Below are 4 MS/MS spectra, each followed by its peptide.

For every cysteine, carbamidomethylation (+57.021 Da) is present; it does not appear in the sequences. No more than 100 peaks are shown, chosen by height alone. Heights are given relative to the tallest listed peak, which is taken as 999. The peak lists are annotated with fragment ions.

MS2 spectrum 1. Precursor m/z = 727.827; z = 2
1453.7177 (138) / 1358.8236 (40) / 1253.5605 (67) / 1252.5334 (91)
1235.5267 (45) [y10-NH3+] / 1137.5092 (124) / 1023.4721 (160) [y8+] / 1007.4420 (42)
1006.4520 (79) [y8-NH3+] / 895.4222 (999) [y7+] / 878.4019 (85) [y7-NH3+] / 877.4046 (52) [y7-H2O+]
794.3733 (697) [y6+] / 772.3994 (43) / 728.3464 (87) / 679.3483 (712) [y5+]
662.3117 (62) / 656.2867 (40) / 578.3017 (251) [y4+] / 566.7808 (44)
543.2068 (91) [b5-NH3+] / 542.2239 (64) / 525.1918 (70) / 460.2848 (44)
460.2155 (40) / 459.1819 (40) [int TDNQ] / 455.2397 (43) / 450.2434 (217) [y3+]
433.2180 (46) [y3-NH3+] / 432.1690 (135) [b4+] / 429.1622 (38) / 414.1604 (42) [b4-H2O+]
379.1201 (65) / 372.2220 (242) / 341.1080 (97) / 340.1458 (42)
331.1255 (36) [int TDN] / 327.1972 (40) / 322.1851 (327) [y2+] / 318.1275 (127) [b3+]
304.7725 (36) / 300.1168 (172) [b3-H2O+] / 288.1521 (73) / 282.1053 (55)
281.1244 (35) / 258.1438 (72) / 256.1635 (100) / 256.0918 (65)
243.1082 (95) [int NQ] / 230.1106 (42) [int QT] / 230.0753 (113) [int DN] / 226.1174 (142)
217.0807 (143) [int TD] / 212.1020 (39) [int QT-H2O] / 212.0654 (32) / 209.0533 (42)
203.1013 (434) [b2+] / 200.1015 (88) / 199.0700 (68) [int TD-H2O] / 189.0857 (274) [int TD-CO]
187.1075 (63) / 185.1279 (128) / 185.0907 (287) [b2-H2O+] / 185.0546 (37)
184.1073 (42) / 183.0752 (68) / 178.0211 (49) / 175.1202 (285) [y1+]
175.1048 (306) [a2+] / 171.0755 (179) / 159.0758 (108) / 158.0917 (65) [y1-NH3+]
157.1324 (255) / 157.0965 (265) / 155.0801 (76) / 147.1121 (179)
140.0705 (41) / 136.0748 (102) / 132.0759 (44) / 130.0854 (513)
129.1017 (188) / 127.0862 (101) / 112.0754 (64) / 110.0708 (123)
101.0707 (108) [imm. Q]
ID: TTDNQTDTQQFR - almost certain
Matched intensity: 57% | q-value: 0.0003 | Residues whose order the peaks leave open: none

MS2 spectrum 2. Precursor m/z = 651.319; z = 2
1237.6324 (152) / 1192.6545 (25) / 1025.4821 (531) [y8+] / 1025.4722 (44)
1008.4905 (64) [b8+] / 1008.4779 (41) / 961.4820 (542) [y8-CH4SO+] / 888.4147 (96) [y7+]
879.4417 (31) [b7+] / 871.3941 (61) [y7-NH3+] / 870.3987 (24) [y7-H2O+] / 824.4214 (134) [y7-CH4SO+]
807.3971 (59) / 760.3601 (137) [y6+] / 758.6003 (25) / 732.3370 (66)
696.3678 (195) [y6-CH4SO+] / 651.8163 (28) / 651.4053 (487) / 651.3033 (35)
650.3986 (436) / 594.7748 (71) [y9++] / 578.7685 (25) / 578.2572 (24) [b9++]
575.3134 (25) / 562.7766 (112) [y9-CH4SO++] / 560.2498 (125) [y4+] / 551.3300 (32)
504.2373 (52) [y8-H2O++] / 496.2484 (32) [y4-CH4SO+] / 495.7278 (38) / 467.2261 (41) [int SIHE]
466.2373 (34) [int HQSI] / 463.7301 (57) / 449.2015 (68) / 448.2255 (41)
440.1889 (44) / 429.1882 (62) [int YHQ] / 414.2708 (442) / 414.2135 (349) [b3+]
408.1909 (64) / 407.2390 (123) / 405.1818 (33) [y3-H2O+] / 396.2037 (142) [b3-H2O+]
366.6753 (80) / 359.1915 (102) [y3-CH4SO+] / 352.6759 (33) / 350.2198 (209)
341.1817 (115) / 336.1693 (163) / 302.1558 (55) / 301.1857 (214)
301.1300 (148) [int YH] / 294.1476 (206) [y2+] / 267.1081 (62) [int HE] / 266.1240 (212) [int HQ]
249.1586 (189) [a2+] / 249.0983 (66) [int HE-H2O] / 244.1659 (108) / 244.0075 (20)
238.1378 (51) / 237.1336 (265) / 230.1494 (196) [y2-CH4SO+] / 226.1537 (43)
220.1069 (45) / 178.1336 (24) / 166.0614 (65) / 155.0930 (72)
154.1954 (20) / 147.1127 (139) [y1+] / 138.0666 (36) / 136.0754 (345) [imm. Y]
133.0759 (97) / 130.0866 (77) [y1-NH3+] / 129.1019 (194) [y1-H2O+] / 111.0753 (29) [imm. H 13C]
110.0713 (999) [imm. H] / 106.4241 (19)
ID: LYHQSIHEM(ox)K - almost certain
Matched intensity: 59% | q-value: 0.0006 | Residues whose order the peaks leave open: S5-I6

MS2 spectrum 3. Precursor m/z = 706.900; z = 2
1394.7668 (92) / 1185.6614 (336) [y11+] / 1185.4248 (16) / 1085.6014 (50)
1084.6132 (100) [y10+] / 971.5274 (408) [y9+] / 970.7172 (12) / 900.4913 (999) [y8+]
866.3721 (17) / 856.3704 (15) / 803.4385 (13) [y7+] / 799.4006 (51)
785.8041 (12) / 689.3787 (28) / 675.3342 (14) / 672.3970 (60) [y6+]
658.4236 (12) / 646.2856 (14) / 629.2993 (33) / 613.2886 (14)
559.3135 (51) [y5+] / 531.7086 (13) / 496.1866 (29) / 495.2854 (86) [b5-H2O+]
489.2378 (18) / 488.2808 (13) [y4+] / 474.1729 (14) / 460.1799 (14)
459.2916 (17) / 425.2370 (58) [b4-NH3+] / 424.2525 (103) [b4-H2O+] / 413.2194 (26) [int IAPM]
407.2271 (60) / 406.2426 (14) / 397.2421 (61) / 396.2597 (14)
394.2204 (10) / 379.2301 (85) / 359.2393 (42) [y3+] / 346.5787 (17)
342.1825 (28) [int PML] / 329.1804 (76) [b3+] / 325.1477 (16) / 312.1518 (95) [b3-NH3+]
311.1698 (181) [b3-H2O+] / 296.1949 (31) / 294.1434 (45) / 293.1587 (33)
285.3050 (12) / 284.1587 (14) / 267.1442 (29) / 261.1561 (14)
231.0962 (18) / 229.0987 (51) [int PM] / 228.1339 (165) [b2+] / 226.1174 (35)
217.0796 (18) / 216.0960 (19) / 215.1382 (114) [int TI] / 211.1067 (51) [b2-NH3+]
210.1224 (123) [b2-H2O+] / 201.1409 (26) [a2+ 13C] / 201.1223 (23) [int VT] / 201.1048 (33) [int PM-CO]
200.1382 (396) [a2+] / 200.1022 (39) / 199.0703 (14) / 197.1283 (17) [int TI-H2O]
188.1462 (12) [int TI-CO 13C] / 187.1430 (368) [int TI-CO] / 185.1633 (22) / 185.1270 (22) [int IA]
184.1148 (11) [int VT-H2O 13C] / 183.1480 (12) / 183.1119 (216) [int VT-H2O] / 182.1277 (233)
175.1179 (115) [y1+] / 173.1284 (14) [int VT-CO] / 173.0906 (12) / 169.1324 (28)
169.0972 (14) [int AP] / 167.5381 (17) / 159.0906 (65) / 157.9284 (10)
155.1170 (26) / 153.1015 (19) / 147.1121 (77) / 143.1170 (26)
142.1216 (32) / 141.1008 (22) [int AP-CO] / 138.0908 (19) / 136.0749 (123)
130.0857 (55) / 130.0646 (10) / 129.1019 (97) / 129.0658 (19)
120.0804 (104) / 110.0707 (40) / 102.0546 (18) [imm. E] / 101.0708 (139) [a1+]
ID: QVTIAPMLAEALR - almost certain
Matched intensity: 68% | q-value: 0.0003 | Residues whose order the peaks leave open: Q1-V2, A11-L12

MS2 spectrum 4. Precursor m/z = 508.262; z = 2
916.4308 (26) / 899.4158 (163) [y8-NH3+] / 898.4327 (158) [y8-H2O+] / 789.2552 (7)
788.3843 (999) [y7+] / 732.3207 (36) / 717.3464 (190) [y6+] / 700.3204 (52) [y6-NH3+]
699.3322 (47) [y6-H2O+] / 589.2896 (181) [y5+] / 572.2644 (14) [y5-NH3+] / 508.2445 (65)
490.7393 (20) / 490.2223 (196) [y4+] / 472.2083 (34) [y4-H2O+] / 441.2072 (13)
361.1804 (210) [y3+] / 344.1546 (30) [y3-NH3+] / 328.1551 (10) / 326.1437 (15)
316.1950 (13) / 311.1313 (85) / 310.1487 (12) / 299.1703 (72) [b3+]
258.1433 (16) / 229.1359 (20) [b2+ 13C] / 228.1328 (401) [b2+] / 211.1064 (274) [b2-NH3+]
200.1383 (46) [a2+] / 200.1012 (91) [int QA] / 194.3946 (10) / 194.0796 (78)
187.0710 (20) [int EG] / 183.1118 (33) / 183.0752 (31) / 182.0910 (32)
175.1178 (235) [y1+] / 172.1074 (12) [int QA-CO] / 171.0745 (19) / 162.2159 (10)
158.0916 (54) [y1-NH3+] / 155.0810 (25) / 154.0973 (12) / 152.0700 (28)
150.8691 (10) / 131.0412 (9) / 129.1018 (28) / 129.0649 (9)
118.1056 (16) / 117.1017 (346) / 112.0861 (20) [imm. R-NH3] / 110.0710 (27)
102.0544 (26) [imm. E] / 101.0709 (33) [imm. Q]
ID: VQAQVEGER - almost certain
Matched intensity: 77% | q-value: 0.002 | Residues whose order the peaks leave open: V1-Q2, G7-E8

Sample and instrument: Cleaved with trypsin. Measured on Q Exactive. Multiply charged fragments may be listed at their singly charged m/z, since the data were charge-deconvoluted.